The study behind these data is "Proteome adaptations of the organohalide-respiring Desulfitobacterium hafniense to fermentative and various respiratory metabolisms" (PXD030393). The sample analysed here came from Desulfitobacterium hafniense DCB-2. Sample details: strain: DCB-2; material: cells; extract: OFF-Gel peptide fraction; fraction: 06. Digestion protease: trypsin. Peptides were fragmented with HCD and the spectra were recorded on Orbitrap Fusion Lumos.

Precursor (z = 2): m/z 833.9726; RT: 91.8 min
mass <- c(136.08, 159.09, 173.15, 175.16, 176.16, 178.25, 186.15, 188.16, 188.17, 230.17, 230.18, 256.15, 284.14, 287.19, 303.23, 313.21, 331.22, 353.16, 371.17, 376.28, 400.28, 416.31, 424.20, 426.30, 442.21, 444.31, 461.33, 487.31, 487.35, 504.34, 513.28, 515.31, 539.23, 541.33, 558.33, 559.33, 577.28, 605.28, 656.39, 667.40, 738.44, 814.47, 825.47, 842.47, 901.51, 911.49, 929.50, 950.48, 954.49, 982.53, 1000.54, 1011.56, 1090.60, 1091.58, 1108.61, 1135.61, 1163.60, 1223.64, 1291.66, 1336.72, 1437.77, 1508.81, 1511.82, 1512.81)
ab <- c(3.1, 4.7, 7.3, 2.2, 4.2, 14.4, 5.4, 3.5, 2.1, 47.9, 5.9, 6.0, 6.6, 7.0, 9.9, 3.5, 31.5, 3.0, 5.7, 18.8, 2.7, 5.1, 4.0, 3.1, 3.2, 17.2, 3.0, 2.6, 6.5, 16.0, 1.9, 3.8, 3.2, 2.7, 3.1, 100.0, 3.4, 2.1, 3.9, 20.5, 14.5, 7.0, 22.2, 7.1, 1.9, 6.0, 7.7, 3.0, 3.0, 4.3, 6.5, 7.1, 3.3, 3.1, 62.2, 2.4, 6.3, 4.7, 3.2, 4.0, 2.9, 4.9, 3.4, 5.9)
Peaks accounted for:
136.08	Y immonium
159.09	W immonium
230.17	whole tag
256.15	PW-28 internal
284.14	PW internal
303.23	a1
331.22	b1
353.16	PWS-18 internal
371.17	PWS internal
376.28	y1
416.31	a2
426.30	b2-18
442.21	PWSA internal
444.31	b2
487.31	y2-17
504.34	y2
541.33	b3-18
559.33	b3
605.28	PWSAY internal
656.39	b4
667.40	y3
738.44	y4
814.47	a5
825.47	y5
842.47	b5
901.51	a6
911.49	b6-18
929.50	b6
982.53	b7-18
1000.54	b7
1011.56	y6
1090.60	y7-18
1091.58	y7-17
1108.61	y7
1135.61	a8
1163.60	b8
1223.64	y8
1291.66	b9
1336.72	y9
Peptide matches:
- [+229.1629]-TIDPWSAYQK[+229.1629] (very strong, 99%)
Modified residues: a TMT 6/10/11-plex tag on the N-terminus and a TMT 6/10/11-plex tag on K10
Monoisotopic mass: 1665.9132 Da
Precursor error: +10.5 ppm
Intensity explained: 82%
Bonds covered: 9 of 9
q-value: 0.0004
Order taken from the database: none